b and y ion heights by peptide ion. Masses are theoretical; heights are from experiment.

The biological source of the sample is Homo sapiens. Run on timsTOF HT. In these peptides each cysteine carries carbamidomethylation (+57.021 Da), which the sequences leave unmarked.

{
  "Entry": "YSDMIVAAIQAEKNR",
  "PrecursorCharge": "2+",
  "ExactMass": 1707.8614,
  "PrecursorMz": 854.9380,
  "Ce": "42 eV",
  "peak_mz": [251.103, 366.130, 417.257, 497.170, 610.254, 617.337, 709.323, 745.395, 780.360, 851.397, 858.479, 929.516, 1000.553, 1099.622, 1212.706],
  "abundance": [728, 590, 234, 430, 335, 510, 999, 229, 324, 399, 218, 850, 670, 138, 500],
  "label": ["b2", "b3", "y3", "b4", "b5", "y5", "b6", "y6", "b7", "b8", "y7", "y8", "y9", "y10", "y11"]
}

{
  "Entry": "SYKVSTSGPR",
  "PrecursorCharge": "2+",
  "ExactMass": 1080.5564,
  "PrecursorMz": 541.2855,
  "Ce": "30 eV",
  "peak_mz": [416.225, 478.266, 517.273, 604.305, 703.373, 831.468],
  "abundance": [957, 967, 489, 999, 308, 765],
  "label": ["y4", "b4", "y5", "y6", "y7", "y8"]
}

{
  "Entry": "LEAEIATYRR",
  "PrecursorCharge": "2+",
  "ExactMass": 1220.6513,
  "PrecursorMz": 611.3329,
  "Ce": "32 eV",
  "peak_mz": [243.134, 443.214, 494.283, 627.335, 666.368, 779.452, 979.532, 1047.547, 1108.575],
  "abundance": [408, 999, 751, 807, 400, 312, 591, 607, 959],
  "label": ["b2", "b4", "y3", "b6", "y5", "y6", "y8", "b9", "y9"]
}

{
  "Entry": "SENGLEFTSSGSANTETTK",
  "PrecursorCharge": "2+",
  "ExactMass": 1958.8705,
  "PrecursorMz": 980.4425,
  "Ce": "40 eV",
  "peak_mz": [388.146, 478.251, 501.230, 579.298, 630.273, 693.341, 764.378, 777.341, 878.389, 908.432, 965.421, 995.464, 1082.496, 1183.544, 1196.507, 1330.612, 1459.655],
  "abundance": [990, 700, 924, 943, 551, 504, 570, 588, 336, 691, 299, 607, 243, 486, 411, 411, 999],
  "label": ["b4", "y4", "b5", "y5", "b6", "y6", "y7", "b7", "b8", "y9", "b9", "y10", "y11", "y12", "b12", "y13", "y14"]
}

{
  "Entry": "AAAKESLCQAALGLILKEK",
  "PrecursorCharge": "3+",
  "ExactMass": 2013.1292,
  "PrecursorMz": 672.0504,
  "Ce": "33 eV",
  "peak_mz": [558.288, 630.419, 672.389, 743.503, 800.524, 831.403, 836.969, 913.608, 1055.682],
  "abundance": [315, 145, 999, 257, 207, 211, 493, 141, 456],
  "label": ["b6", "y5", "y12^2+", "y6", "y7", "b8", "y15^2+", "y8", "y10"]
}

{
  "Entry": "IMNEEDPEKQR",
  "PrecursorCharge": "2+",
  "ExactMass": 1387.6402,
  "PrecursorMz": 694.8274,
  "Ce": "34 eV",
  "peak_mz": [359.175, 431.272, 488.217, 617.260, 657.368, 732.287, 772.395, 901.437, 1030.480, 1144.523, 1275.563],
  "abundance": [134, 999, 226, 251, 230, 134, 205, 346, 364, 219, 138],
  "label": ["b3", "y3", "b4", "b5", "y5", "b6", "y6", "y7", "y8", "y9", "y10"]
}

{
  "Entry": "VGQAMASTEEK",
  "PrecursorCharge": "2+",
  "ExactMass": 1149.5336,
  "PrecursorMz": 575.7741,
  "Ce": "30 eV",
  "peak_mz": [276.155, 285.156, 356.193, 487.233, 506.246, 558.270, 593.278, 664.315, 795.355, 866.392, 1051.472],
  "abundance": [742, 999, 300, 863, 407, 400, 771, 806, 385, 970, 635],
  "label": ["y2", "b3", "b4", "b5", "y4", "b6", "y5", "y6", "y7", "y8", "y10"]
}

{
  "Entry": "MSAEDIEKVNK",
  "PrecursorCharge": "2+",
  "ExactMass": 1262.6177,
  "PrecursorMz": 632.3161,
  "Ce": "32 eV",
  "peak_mz": [360.224, 488.319, 534.186, 617.362, 730.446, 845.473, 904.408, 974.515, 1003.477, 1045.552, 1117.519, 1132.584],
  "abundance": [256, 342, 251, 668, 235, 219, 235, 999, 320, 401, 305, 294],
  "label": ["y3", "y4", "b5", "y5", "y6", "y7", "b8", "y8", "b9", "y9", "b10", "y10"]
}

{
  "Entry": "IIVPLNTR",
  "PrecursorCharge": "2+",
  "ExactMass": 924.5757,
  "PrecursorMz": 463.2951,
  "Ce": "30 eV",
  "peak_mz": [390.210, 503.294, 600.346, 699.415, 812.499],
  "abundance": [765, 476, 541, 999, 355],
  "label": ["y3", "y4", "y5", "y6", "y7"]
}

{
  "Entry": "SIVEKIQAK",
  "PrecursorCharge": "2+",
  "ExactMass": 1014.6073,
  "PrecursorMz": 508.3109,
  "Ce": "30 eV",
  "peak_mz": [201.123, 218.150, 300.192, 346.208, 459.293, 557.329, 587.388, 670.413, 716.430, 798.472, 815.499, 869.509],
  "abundance": [427, 309, 450, 263, 427, 999, 250, 227, 427, 177, 895, 159],
  "label": ["b2", "y2", "b3", "y3", "y4", "b5", "y5", "b6", "y6", "b7", "y7", "b8"]
}